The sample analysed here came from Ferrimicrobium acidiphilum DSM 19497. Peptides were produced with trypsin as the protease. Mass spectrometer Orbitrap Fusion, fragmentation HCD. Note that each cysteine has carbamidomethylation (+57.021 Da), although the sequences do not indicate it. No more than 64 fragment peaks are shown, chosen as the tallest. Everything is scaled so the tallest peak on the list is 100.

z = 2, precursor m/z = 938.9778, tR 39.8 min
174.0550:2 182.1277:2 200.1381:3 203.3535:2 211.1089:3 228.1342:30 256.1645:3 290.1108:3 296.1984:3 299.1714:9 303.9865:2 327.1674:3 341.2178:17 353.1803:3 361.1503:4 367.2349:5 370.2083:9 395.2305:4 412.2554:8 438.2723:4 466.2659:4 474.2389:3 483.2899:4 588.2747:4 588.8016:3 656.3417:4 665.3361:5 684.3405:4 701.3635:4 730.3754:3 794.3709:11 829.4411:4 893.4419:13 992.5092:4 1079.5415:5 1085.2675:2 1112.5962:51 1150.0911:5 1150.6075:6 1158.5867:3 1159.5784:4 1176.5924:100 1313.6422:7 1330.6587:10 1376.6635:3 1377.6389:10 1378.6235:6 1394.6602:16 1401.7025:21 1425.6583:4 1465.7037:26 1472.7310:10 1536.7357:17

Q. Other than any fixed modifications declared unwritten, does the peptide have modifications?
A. Yes. Modification(s): dioxidation on W6 and oxidation on M13.

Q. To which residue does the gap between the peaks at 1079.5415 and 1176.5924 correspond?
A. Gap of 97.0509 observed, consistent with residue mass 97.0528 for proline (P).

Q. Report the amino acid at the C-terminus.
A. Arginine [R].

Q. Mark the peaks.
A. 794.3709 y_6, 893.4419 y_7, 992.5092 y_8, 1079.5415 y_9, 1176.5924 y_10, 588.8016 y_10++, 1394.6602 y_11, 1465.7037 y_12, 1536.7357 y_13, 228.1342 b_2, 341.2178 b_3, 412.2554 b_4, 483.2899 b_5, 701.3635 b_6, 730.3754 y_6-CH4SO, 829.4411 y_7-CH4SO, 1112.5962 y_10-CH4SO, 1158.5867 y_10-H2O, 1330.6587 y_11-CH4SO, 1376.6635 y_11-H2O, 1377.6389 y_11-NH3, 1401.7025 y_12-CH4SO, 1472.7310 y_13-CH4SO, 211.1089 b_2-NH3, 395.2305 b_4-NH3, 466.2659 b_5-NH3, 684.3405 b_6-NH3, 200.1381 a_2, 256.1645 int(LAA), 299.1714 int(NLA), 361.1503 int(AAW[Dioxidation]), 370.2083 int(NLAA)

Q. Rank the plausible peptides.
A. LNLAAW[Dioxidation]PSVVETM[Oxidation]IER, probable, 90%

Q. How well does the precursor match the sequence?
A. Error in ppm: +0.5 (calculated m/z 938.9773).

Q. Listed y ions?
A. y6, y7, y8, y9, y10, y11, y12 and y13.

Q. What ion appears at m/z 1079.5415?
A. The peak at m/z 1079.5415 is the ion y_9, which here means the last 9 residues (SVVETMIER), charge 1+.